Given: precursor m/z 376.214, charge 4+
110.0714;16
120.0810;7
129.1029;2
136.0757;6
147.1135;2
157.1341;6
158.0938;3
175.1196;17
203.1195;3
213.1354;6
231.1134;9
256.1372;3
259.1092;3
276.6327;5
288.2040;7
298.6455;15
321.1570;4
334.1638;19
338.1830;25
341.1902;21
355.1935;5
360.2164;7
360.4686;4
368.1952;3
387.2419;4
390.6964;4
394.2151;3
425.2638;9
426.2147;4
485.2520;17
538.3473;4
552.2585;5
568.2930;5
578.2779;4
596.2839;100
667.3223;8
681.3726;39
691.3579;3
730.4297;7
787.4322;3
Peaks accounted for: 110.0714 -> Imm-H | 158.0938 -> y1-NH3 | 175.1196 -> y1 | 213.1354 -> y3++ | 288.2040 -> y2 | 360.2164 -> precursor-CH4SO++++ | 360.4686 -> precursor-CH4SO++++ 13C | 390.6964 -> b6++ | 425.2638 -> y3 | 426.2147 -> b7++ | 538.3473 -> y4
Suggested sequence: HLRPEM[Oxidation]ALLHLR
Confidence in the match: confident
PTMs: oxidation on M6
Elemental formula: C66H112N22O16S
Explained intensity: 19%
Neutral mass: 1500.827 Da

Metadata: Protease used: trypsin. Ions fragmented via HCD.